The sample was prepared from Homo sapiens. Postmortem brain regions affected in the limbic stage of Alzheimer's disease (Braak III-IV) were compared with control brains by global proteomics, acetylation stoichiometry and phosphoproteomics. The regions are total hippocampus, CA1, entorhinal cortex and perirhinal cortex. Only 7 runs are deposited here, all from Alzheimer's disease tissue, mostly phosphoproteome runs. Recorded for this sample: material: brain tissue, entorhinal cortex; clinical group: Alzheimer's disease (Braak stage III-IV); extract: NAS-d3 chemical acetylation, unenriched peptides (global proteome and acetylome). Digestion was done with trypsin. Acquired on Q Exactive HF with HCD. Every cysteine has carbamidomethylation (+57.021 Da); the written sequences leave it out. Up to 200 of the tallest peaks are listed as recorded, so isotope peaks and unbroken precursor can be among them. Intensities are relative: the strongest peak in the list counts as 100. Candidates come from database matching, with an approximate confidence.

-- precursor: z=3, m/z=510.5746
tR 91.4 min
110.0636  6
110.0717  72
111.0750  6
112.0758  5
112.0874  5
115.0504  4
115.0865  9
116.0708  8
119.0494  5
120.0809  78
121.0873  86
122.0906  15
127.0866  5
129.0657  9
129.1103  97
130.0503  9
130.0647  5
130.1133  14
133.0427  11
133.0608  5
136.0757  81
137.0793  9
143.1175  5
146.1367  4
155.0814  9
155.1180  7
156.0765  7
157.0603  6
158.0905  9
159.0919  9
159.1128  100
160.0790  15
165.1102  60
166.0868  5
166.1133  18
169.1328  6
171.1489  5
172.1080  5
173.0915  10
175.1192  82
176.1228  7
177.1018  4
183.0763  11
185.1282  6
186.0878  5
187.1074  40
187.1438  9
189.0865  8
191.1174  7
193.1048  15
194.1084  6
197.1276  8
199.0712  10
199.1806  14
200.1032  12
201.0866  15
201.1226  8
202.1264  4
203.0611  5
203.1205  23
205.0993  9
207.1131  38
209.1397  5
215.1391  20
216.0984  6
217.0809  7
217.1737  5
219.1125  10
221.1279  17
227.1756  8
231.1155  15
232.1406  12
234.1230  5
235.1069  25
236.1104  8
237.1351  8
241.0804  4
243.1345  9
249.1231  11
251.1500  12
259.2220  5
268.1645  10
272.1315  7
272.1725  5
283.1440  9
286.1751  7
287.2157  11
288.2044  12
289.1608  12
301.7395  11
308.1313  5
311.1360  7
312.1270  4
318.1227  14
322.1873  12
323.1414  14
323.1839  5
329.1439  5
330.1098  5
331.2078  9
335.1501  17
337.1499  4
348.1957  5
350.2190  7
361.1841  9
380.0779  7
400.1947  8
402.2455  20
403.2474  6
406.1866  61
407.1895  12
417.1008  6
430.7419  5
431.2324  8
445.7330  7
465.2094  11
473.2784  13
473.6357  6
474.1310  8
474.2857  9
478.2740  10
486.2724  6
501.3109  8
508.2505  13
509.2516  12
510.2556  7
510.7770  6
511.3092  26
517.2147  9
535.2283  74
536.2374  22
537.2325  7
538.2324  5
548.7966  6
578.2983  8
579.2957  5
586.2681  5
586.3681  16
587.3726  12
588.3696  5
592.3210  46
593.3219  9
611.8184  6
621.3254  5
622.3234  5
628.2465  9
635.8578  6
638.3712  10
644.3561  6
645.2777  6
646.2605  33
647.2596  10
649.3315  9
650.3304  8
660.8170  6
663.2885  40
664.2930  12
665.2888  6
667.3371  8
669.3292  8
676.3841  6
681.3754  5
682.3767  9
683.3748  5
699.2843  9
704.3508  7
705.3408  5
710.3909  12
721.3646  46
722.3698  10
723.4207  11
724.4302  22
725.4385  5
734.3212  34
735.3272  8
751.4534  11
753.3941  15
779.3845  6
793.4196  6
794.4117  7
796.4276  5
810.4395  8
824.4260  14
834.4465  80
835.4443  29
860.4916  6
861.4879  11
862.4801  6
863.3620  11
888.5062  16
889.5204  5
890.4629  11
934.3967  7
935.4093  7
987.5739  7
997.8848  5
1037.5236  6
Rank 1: YALTFAEAQEACR
Estimated confidence: 99%
Other possibilities: none
Calculated monoisotopic mass: 1528.6980 Da
Explained intensity: 29%
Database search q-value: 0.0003
Protein: Neurocan core protein (NCAN, O14594)
Protein positions: 171-183
Protein's organism: Homo sapiens
Order not shown by the fragments: Y1-A2, T4-F5
Identified fragments:
mz,ion
112.0874,immonium R-NH3
120.0809,immonium F
133.0427,immonium C(cam)
136.0757,immonium Y
137.0793,immonium Y isotope
158.0905,y1-NH3
175.1192,y1
176.1228,y1 isotope
207.1131,a2
235.1069,b2
236.1104,b2 isotope
268.1645,int(ALT-H2O)
286.1751,int(ALT)
311.1360,int(EAQ-H2O)
318.1227,y2-NH3
323.1414,y5-H2O++
329.1439,int(EAQ)
335.1501,y2
348.1957,b3
406.1866,y3
407.1895,y3 isotope
431.2324,b4-H2O
517.2147,y4-H2O
535.2283,y4
578.2983,b5-H2O
645.2777,y5-H2O
646.2605,y5-NH3
647.2596,y5-NH3 isotope
649.3315,b6-H2O
663.2885,y5
664.2930,y5 isotope
667.3371,b6
734.3212,y6
735.3272,y6 isotope
863.3620,y7
934.3967,y8